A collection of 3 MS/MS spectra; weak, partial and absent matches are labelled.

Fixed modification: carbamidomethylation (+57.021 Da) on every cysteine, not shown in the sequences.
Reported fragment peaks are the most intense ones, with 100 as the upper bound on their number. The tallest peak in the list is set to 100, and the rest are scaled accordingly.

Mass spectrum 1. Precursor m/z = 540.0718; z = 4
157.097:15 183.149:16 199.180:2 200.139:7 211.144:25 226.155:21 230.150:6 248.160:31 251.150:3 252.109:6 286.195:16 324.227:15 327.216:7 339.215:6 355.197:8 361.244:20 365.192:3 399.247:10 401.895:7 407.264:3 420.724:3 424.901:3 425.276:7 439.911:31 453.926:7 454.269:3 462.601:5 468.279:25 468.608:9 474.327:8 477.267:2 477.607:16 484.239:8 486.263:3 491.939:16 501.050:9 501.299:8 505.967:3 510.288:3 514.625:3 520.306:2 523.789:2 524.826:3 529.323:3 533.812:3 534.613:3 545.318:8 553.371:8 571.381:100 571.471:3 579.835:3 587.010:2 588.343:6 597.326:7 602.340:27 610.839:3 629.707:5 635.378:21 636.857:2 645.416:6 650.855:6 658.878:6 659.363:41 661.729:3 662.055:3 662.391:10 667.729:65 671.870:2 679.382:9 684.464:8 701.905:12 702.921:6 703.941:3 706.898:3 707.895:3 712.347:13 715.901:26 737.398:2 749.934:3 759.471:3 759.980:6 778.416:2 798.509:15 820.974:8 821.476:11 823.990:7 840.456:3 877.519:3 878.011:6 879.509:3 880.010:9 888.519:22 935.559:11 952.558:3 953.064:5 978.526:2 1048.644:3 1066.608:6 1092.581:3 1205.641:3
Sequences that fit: {"(+43.01)-IPKEELDKILHNIPLLTK": "toss-up", "IPK(+43.01)EELDKILHNIPLLTK": "long shot"}
The doubt is over which residue is modified.
Peak identities (first sequence):
248.16 → y2
361.24 → y3
474.33 → y4
571.38 → y5
286.20 → y5++
684.46 → y6
798.51 → y7
935.56 → y8
468.28 → y8++
1048.64 → y9
524.83 → y9++
645.42 → y11++
702.92 → y12++
759.47 → y13++
823.99 → y14++
888.52 → y15++
952.56 → y16++
635.38 → y16+++
667.73 → y17+++
501.05 → y17++++
157.10 → b1
453.93 → b11+++
737.40 → b12++
491.94 → b12+++
230.15 → y2-H2O
553.37 → y5-H2O
879.51 → y15-H2O++
880.01 → y15-NH3++
978.53 → b8-H2O
1092.58 → b9-NH3
671.87 → b11-NH3++
226.16 → a2
183.15 → int(IP-CO)
211.14 → int(IP)
251.15 → int(LH)
252.11 → int(HN)
324.23 → int(IPL)
355.20 → int(PKE)
365.19 → int(LHN)
425.28 → int(PLLT)
484.24 → int(PKEE)
597.33 → int(PKEEL)
712.35 → int(PKEELD)
501.30 → y17++++ isotope
953.06 → y16++ isotope

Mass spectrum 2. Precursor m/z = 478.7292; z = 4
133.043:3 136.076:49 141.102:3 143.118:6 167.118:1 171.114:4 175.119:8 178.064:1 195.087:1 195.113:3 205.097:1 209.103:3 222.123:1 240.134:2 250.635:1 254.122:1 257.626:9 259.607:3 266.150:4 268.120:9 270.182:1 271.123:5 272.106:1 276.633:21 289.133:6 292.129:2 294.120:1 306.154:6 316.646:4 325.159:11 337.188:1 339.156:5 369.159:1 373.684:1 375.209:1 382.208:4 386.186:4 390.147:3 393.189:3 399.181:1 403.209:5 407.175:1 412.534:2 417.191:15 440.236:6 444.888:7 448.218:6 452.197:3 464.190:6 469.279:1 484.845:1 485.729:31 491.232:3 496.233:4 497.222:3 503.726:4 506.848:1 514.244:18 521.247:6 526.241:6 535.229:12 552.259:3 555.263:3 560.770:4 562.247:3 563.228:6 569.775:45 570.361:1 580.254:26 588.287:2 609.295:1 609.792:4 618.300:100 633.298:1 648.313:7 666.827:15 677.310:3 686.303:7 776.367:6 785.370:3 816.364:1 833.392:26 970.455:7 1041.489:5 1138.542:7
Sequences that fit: {"CKQYPPPAHGQIACER": "likely"}
Peak identities:
175.12 → y1
464.19 → y3
535.23 → y4
268.12 → y4++
648.31 → y5
776.37 → y6
833.39 → y7
970.46 → y8
485.73 → y8++
1041.49 → y9
521.25 → y9++
1138.54 → y10
569.78 → y10++
618.30 → y11++
412.53 → y11+++
666.83 → y12++
444.89 → y12+++
289.13 → b2
417.19 → b3
580.25 → b4
677.31 → b5
339.16 → b5++
259.61 → y4-NH3++
816.36 → y7-NH3
560.77 → y10-H2O++
609.30 → y11-H2O++
609.79 → y11-NH3++
271.12 → b2-H2O
272.11 → b2-NH3
399.18 → b3-H2O
562.25 → b4-H2O
563.23 → b4-NH3
133.04 → a1
552.26 → a4
167.12 → int(PP-CO)
195.09 → int(HG)
195.11 → int(PP)
209.10 → int(AH)
266.15 → int(PPA)
292.13 → int(QY)
306.15 → int(PAH)
403.21 → int(PPAH)
491.23 → int(PAHGQ)
588.29 → int(PPAHGQ)
136.08 → imm(Y)

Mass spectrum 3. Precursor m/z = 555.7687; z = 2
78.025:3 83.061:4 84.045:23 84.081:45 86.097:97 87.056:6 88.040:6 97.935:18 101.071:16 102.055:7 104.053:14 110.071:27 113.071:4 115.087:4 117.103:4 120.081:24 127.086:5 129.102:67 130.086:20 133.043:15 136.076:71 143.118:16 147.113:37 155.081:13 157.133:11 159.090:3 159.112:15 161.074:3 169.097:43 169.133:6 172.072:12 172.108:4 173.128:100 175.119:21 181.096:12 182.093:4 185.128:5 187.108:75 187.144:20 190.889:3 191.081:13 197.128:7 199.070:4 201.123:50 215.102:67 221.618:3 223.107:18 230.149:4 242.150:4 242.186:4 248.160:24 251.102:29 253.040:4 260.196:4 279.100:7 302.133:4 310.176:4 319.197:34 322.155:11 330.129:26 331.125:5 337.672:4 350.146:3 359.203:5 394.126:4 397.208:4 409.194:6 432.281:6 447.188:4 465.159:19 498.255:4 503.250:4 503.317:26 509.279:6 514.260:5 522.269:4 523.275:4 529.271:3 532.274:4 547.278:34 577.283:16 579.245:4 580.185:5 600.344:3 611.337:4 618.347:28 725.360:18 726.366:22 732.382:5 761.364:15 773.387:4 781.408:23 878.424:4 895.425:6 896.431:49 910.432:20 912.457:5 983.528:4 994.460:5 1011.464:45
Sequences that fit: {"VDDYDALATK": "likely"}
Peak identities:
147.11 → y1
248.16 → y2
319.20 → y3
432.28 → y4
503.32 → y5
618.35 → y6
781.41 → y7
896.43 → y8
1011.46 → y9
215.10 → b2
330.13 → b3
129.10 → y1-H2O
130.09 → y1-NH3
230.15 → y2-H2O
878.42 → y8-H2O
187.11 → a2
302.13 → a3
394.13 → int(DDY)
465.16 → int(DYDA)
84.08 → imm(K-NH3)
86.10 → imm(L/I)
88.04 → imm(D)
136.08 → imm(Y)

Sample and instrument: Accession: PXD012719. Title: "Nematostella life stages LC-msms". The sample derives from Nematostella vectensis. The proteins were cleaved with trypsin. Spectra from Q Exactive, fragmentation method HCD.